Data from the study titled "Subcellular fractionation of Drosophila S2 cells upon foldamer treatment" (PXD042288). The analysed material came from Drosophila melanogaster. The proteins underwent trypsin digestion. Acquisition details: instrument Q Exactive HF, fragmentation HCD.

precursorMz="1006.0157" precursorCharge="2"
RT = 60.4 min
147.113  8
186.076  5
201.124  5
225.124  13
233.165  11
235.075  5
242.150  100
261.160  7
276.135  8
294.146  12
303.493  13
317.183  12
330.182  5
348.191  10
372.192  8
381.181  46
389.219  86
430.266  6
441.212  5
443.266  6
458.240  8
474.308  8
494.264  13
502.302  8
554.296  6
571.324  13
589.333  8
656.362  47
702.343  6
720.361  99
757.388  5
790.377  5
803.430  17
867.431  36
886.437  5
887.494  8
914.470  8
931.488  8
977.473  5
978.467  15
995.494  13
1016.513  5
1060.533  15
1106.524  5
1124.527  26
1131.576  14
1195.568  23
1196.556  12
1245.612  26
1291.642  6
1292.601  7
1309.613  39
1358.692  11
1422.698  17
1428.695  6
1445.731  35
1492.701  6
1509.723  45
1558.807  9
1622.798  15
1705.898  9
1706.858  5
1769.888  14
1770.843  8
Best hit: LQFISLNAEQFPEISM(+15.99)K
Estimated probability: 0.99
Explained intensity: 89%
Bond coverage: 14 of 16
Protein match: LD40224p (Grx3, Q9VJZ6)
Precursor neutral mass: 2010.017 Da
Residues the ladder does not order: L1-Q2, P12-E13
Explained peaks:
| m/z | ion |
|---|---|
| 147.113 | y1 |
| 201.124 | int IS |
| 225.124 | b2-NH3 |
| 233.165 | int FI-CO |
| 235.075 | int SM(+15.99) |
| 242.150 | b2 |
| 261.160 | int FI |
| 276.135 | int QF |
| 294.146 | y2 |
| 317.183 | y3-CH4SO |
| 330.182 | int FIS-H2O |
| 348.191 | int FIS |
| 372.192 | b3-NH3 |
| 381.181 | y3 |
| 389.219 | b3 |
| 430.266 | y4-CH4SO |
| 474.308 | a4 |
| 494.264 | y4 |
| 502.302 | b4 |
| 571.324 | b5-H2O |
| 589.333 | b5 |
| 656.362 | y6-CH4SO |
| 702.343 | y6-H2O |
| 720.361 | y6 |
| 803.430 | y7-CH4SO |
| 867.431 | y7 |
| 887.494 | b8 |
| 931.488 | y8-CH4SO |
| 977.473 | y8-H2O |
| 978.467 | y8-NH3 |
| 995.494 | y8 |
| 1060.533 | y9-CH4SO |
| 1106.524 | y9-H2O |
| 1124.527 | y9 |
| 1131.576 | y10-CH4SO |
| 1195.568 | y10 |
| 1245.612 | y11-CH4SO |
| 1292.601 | y11-NH3 |
| 1309.613 | y11 |
| 1358.692 | y12-CH4SO |
| 1422.698 | y12 |
| 1445.731 | y13-CH4SO |
| 1492.701 | y13-NH3 |
| 1509.723 | y13 |
| 1558.807 | y14-CH4SO |
| 1622.798 | y14 |
| 1769.888 | y15 |